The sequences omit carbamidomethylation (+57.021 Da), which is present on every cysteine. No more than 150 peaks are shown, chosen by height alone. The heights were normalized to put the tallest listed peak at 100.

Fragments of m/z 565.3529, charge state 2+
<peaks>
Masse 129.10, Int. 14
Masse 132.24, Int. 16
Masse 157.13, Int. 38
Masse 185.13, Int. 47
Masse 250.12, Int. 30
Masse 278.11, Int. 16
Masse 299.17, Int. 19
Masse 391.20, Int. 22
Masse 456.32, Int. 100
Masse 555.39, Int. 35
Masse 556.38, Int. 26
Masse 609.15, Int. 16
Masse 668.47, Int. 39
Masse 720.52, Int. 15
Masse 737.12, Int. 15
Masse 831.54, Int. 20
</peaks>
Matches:
1) IANYIVPVLK (0.99)
Elemental formula: C55H92N12O13
Theoretical neutral mass: 1128.6907 Da
Precursor mass error: +0.5 ppm
Share of listed intensity explained: 81%
From protein: Torsin-1A-interacting protein 1/2 AAA+ activator domain-containing protein (RvY_06068, A0A1D1V6Y2)
Residues: 414-423
Protein's organism: Ramazzottius varieornatus
Observed mass: 1128.691 Da
Residues whose order the peaks leave open: I1-A2, P7-K10
Peak assignments:
m/z 129.10: y1-H2O
m/z 157.13: a2
m/z 185.13: b2
m/z 250.12: int(NY-CO)
m/z 278.11: int(NY)
m/z 299.17: b3
m/z 391.20: int(NYI)
m/z 456.32: y4
m/z 555.39: y5
m/z 668.47: y6
m/z 831.54: y7

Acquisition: Species listed for the study: Ramazzottius varieornatus and Hypsibius exemplaris. Recorded for this sample: material: storage cells; treatment: starved 48 h. Proteolysis was carried out with trypsin. Note that the data were acquired on Orbitrap Exploris 480 with HCD fragmentation.